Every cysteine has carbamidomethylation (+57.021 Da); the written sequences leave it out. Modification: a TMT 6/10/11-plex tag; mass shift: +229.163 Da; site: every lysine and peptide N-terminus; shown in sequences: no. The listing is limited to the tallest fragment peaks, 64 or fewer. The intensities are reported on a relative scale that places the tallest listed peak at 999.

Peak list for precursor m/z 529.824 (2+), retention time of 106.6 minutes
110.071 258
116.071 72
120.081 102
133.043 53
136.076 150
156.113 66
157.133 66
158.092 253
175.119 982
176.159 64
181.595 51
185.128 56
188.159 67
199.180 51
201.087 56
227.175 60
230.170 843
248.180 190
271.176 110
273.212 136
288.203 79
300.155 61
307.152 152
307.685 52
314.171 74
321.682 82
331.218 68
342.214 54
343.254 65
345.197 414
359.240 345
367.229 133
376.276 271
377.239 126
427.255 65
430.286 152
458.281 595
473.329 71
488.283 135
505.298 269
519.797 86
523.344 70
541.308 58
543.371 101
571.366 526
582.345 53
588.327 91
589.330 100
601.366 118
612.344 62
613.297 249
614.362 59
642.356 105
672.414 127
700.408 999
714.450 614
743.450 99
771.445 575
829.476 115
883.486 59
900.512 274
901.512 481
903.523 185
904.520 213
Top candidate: DLIEAIR
Reliability: leaning, 75%
Close rivals: DLLEALR (doubtful, 20%)
Precursor neutral mass: 1057.633 Da
Peak annotations (best match): 157.133 [int. AI-CO] | 158.092 [y1-NH3] | 175.119 [y1] | 185.128 [int. AI] | 199.180 [int. LI-CO] | 201.087 [int. EA] | 227.175 [int. LI] | 230.170 [tag ion] | 271.176 [y2-NH3] | 288.203 [y2] | 314.171 [int. IEA] | 342.214 [y3-NH3] | 345.197 [b1] | 359.240 [y3] | 427.255 [int. LIEA] | 430.286 [a2] | 458.281 [b2] | 488.283 [y4] | 543.371 [a3] | 571.366 [b3] | 601.366 [y5] | 672.414 [a4] | 700.408 [b4] | 714.450 [y6] | 743.450 [a5] | 771.445 [b5]

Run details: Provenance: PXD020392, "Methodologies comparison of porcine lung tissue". Taxonomy: Sus scrofa domesticus. The sample: material: lung tissue; tmt mix: control and hydrogen sulfide inhalation lung samples; fraction: fraction 4. Proteolysis was carried out with trypsin. MS2 spectra: HCD, acquired on Orbitrap Fusion Lumos.